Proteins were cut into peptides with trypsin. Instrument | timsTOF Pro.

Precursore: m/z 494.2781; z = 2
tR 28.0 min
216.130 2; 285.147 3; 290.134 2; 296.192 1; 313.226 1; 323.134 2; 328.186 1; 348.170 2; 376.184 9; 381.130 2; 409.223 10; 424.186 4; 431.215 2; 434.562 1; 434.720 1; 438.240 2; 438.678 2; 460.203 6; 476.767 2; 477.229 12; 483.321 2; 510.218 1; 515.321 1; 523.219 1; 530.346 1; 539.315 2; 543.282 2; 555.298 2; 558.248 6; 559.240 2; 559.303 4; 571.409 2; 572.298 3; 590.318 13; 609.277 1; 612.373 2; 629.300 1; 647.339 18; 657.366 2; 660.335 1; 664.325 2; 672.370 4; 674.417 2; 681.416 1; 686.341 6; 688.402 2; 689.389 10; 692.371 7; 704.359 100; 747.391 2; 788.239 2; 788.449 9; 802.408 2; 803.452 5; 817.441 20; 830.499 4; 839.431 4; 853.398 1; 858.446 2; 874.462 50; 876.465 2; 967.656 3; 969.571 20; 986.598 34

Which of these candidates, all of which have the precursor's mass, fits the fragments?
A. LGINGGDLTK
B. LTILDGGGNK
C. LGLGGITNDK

Which one? C, LGLGGITNDK. Counting the matched b and y ions gives 5 for A, 2 for B and 9 for C.

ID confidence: 0.99
Assignments: y3 (376.184), y8^2 (409.223), y4-NH3 (460.203), y4 (477.229), y5-H2O (572.298), y5 (590.318), b7 (612.373), y6 (647.339), y7-H2O (686.341), y7 (704.359), y8 (817.441), y9 (874.462)